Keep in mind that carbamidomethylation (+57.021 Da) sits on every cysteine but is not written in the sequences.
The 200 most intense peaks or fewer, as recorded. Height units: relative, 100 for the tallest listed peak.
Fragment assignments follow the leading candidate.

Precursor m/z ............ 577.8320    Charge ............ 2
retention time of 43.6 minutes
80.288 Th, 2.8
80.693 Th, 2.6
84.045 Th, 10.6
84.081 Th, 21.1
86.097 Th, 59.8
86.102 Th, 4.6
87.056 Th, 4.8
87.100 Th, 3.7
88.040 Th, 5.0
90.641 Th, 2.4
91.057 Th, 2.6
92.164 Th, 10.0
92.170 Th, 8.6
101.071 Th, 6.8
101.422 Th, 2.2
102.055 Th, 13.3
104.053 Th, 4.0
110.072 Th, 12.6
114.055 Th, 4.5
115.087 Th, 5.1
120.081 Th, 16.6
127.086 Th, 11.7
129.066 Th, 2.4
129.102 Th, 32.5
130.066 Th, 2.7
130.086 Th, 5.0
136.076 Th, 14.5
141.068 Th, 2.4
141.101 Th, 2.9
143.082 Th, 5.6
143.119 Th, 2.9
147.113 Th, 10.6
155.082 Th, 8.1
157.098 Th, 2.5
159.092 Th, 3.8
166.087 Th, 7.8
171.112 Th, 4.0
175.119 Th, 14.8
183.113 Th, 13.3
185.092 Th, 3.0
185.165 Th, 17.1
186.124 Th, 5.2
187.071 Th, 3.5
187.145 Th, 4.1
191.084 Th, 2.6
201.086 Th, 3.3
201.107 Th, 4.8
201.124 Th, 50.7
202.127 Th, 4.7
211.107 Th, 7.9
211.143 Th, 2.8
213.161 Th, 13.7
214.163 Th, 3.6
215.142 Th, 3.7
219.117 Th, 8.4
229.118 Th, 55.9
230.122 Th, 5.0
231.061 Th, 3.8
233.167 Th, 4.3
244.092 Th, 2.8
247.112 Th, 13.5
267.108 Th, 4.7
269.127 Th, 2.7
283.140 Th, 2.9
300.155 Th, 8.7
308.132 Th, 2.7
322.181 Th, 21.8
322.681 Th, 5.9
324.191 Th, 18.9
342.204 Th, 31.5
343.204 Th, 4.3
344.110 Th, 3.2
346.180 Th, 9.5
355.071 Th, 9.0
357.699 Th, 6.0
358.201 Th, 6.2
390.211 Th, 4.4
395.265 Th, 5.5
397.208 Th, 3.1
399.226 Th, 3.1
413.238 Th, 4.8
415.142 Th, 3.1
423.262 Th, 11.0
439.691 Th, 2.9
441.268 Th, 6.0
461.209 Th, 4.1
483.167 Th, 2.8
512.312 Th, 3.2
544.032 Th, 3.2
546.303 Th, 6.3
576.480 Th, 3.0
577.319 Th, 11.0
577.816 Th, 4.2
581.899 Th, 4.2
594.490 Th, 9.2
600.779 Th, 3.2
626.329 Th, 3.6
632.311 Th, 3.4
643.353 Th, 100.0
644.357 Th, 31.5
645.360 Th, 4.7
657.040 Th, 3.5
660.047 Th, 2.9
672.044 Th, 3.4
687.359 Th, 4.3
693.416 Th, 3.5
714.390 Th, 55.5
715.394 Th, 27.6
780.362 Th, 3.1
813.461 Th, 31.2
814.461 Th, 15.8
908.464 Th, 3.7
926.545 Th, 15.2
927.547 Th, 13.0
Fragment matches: 84.045 = immonium E-H2O; 86.097 = immonium L/I; 87.100 = immonium L/I M+1; 101.071 = immonium Q; 102.055 = a1; 127.086 = internal PG-CO; 129.102 = internal GV-CO; 143.119 = internal VA-CO; 155.082 = internal PG; 157.098 = internal GV; 171.112 = internal VA; 175.119 = y1; 185.165 = internal VL-CO; 201.124 = a2; 202.127 = a2 M+1; 211.107 = b2-H2O; 213.161 = internal VL; 214.163 = internal VL M+1; 229.118 = b2; 230.122 = b2 M+1; 322.181 = y6²⁺; 322.681 = y6²⁺ M+1; 324.191 = b3-H2O; 342.204 = b3; 343.204 = b3 M+1; 357.699 = y7²⁺; 390.211 = y3; 423.262 = b4-H2O; 441.268 = b4; 512.312 = b5; 546.303 = y5; 626.329 = y6-NH3; 643.353 = y6; 644.357 = y6 M+1; 645.360 = y6 M+2; 714.390 = y7; 715.394 = y7 M+1; 813.461 = y8; 814.461 = y8 M+1; 926.545 = y9; 927.547 = y9 M+1
Leading candidate: EVLVAPGVSQR (prob. 99%)
Formula: C50H87N15O16
Precursor error: +3.4 ppm
Intensity explained: 66%
Backbone bonds with an ion: 7 of 10
Protein: Calcium-dependent secretion activator 2 (Cadps2, Q8BYR5)
Residues: 21-31
Protein's organism: Mus musculus
Measured neutral mass: 1153.649 Da

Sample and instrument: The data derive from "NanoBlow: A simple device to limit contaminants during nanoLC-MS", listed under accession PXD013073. Species: Mus musculus. Recorded for this sample: material: brain tryptic digest; dose: 100 ng peptide injected. Digest: trypsin. Acquired on Q Exactive with HCD.